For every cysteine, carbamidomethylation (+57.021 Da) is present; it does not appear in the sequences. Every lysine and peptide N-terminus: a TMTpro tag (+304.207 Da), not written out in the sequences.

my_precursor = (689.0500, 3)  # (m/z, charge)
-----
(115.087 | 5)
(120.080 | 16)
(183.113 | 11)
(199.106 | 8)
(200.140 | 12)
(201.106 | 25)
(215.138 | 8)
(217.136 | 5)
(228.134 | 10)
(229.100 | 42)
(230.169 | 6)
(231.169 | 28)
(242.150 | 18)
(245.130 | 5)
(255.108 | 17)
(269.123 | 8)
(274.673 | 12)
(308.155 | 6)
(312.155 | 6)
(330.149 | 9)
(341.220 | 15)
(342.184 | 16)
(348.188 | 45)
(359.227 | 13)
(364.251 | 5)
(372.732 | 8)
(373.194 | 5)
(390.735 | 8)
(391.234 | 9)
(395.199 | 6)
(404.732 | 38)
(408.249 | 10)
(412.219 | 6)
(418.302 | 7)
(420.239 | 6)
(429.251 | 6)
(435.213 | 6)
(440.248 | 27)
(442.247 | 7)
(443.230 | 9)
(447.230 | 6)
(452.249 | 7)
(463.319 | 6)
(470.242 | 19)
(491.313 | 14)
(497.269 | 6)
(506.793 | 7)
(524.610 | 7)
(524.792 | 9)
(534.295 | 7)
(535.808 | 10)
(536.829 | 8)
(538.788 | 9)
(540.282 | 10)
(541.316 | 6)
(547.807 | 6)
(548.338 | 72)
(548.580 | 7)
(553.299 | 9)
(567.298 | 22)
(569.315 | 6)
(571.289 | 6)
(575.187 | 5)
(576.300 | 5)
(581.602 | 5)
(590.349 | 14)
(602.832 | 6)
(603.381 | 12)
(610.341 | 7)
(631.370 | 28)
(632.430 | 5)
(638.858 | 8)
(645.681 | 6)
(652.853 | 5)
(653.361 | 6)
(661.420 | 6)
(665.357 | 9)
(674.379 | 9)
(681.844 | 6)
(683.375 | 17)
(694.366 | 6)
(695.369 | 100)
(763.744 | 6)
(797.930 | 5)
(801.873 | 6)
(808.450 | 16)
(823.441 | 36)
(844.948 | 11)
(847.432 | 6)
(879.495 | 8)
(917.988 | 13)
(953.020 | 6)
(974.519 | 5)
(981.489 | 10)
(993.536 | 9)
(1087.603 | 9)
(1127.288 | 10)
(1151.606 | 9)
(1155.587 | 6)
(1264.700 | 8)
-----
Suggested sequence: SVGM(+15.99)IAGGTGITPMLQVI (0.99)
Mods: oxidation on M4
Monoisotopic mass: 2064.1284 Da
Matched intensity: 36%
Bonds covered: 10 of 17
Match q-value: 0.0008
Observed mass: 2064.128 Da
Marked peaks:
y2+	231.169
internal IAG	242.150
internal TPM	330.149
y3-H2O+	341.220
internal PML	342.184
y3+	359.227
a1+	364.251
internal ITPM	443.230
a2+	463.319
internal PMLQ	470.242
b2+	491.313
b3+	548.338
internal PMLQV	569.315
b4-CH4SO+	631.370
precursor-NH3+++	683.375
b4+	695.369
b5+	808.450
b6+	879.495
b8+	993.536
b10-CH4SO+	1087.603
b10+	1151.606
b11+	1264.700

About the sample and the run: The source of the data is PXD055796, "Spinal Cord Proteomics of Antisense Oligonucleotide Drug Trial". The sample is from Homo sapiens. Conditions of this sample: run type: fraction series; material: spinal cord tissue; extract: high-pH reversed-phase peptide fraction; fraction: 23. Proteins were cut into peptides with trypsin. Instrument: Orbitrap Astral (fragmentation by HCD).